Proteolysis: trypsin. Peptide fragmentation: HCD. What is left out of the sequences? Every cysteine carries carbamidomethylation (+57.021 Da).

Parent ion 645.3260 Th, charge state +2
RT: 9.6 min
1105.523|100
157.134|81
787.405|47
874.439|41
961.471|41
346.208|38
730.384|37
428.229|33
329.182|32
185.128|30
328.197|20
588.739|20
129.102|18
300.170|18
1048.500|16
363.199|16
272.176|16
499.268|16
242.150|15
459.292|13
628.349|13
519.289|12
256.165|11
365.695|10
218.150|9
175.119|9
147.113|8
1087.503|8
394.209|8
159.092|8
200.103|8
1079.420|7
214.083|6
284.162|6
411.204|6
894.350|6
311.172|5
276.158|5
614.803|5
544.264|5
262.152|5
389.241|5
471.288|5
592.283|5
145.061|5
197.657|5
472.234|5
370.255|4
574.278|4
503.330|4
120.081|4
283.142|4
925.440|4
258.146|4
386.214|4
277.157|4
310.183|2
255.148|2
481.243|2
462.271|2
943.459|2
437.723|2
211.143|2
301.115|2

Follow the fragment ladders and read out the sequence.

Precursor m/z 645.3260, charge 2+, neutral mass 1288.637 Da.

y series | from C-terminus | start H2O + H+ (19.018):
y1 175.119: +156.101 = R
y2 262.152: +87.033 = S
y3 363.199: +101.047 = T
y4 462.271: +99.072 = V
y5 519.289: +57.018 = G
y7 730.384: +211.095 = tentatively N + P, order unknown
y8 787.405: +57.021 = G
y9 874.439: +87.034 = S
y10 961.471: +87.032 = S
y11 1048.500: +87.029 = S
y12 1105.523: +57.023 = G
Mass difference, last y ion to MH+: 184.12 = tentatively A + L/I, order unknown

b series, reading in from the N-terminus, initial value a proton (1.007):
b2 185.128: +184.121 = tentatively A + L/I, order unknown
b3 242.150: +57.022 = G
b4 329.182: +87.032 = S

Putting the steps together: <gap 184.121>GSSSG<gap 211.095>GVTSR. This is not a full sequence.

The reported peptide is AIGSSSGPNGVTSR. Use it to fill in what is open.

AI accounts for the 184.121 gap (calc. 184.121).
PN accounts for the 211.095 gap (calc. 211.096).
Peptide mass: 1288.637 Da (calculated).

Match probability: 99%
Annotated peaks: 175.119 (y1); 262.152 (y2); 363.199 (y3); 462.271 (y4); 519.289 (y5); 730.384 (y7); 365.695 (y7^2+); 787.405 (y8); 394.209 (y8^2+); 874.439 (y9); 437.723 (y9^2+); 961.471 (y10); 481.243 (y10^2+); 1048.500 (y11); 1105.523 (y12); 185.128 (b2); 242.150 (b3); 329.182 (b4); 943.459 (y10-H2O); 472.234 (y10-H2O^2+); 544.264 (y12-H2O^2+); 311.172 (b4-H2O); 157.134 (a2); 145.061 (internal GS); 258.146 (internal IGS)